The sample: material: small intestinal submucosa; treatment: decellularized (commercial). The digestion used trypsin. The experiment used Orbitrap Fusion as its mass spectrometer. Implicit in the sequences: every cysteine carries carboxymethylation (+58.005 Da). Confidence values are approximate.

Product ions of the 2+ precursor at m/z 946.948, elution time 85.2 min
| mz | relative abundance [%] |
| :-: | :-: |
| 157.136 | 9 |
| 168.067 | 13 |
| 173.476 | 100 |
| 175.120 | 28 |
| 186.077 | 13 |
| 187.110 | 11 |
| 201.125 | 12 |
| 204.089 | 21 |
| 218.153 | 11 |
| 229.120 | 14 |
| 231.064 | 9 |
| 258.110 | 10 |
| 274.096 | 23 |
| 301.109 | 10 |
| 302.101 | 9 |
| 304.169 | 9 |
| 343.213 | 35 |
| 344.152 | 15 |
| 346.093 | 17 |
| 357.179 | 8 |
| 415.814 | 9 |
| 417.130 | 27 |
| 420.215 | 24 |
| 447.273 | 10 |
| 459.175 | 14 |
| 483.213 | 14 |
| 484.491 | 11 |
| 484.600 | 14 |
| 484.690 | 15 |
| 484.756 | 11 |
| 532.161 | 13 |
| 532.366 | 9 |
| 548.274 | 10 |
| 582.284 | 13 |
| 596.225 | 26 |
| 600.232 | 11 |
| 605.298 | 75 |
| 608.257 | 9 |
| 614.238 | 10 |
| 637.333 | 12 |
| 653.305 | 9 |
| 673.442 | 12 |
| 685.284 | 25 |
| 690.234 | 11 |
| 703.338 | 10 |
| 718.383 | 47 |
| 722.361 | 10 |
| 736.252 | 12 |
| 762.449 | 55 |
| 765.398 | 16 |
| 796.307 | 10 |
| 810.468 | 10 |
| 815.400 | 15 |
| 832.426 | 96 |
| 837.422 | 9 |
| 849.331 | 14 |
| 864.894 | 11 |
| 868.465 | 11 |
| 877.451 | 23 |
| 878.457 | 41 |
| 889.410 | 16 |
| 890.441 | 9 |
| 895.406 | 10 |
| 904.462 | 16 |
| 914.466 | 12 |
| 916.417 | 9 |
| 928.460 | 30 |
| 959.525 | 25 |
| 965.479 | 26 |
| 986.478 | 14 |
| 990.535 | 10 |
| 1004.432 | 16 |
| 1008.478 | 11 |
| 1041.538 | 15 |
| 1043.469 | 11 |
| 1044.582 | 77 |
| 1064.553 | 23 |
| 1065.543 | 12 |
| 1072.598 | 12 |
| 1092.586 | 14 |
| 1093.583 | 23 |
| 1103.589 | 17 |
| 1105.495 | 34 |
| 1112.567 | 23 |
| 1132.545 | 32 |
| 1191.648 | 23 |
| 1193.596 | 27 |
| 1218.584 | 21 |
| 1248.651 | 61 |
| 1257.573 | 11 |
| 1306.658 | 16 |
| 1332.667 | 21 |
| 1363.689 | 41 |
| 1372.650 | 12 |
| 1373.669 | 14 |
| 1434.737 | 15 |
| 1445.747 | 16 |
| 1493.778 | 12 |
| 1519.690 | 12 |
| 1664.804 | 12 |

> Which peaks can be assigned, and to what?
y_4 420.215; y_5 +Q 548.274; y_6 +G 605.298; y_7 +L 718.383; y_8 +N 832.426; y_10 +VI 1044.582; y_11 +F 1191.648; y_12 +G 1248.651; y_13 +D 1363.689; y_14 +A 1434.737; y_16 +DD 1664.804; b_2 +ID 229.120; b_3 +D 344.152; b_4 +D 459.175; b_8 849.331; y_8-NH3 815.400; b_10-H2O 1043.469; a_2 201.125; internal DDA 302.101; internal GFV 304.169; internal DDD 346.093; internal DDDA 417.130

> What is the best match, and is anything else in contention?
IDDDADGFVINLGQGTDK - firm, 99%